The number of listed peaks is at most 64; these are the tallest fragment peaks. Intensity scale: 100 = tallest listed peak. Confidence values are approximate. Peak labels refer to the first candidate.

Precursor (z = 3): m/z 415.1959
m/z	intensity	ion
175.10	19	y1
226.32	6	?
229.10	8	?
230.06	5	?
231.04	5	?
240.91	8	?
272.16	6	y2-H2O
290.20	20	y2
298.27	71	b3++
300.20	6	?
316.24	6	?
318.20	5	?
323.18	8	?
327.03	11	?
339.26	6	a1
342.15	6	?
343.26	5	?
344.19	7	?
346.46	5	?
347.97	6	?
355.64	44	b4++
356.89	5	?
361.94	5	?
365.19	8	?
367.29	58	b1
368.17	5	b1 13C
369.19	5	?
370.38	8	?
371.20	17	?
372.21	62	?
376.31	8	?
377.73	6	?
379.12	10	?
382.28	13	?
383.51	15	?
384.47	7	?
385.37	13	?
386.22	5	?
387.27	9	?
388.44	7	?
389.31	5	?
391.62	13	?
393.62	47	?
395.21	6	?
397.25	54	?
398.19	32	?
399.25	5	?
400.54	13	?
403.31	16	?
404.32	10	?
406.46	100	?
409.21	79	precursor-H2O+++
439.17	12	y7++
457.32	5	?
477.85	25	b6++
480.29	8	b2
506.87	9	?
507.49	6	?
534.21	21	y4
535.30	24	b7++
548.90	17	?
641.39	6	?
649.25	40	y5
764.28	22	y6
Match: [+229.1629]-HLDDDEDR (confident, 99%)
Calculated mass: 1242.5679 Da
Precursor error: -1.7 ppm
Bonds covered: 6 of 7
Protein: Protein CASC3 (CASC3, O15234)
Location: 169-176
Protein's organism: Homo sapiens
Precursor neutral mass: 1242.566 Da
Order not shown by the fragments: D5-E6

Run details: The sample was obtained from Homo sapiens. Experimental condition: fraction: 2. The peptides result from digestion with trypsin. Instrument used: Orbitrap Fusion Lumos. Fragmentation used: CID. The fragment scans are low resolution (about ±0.5 m/z).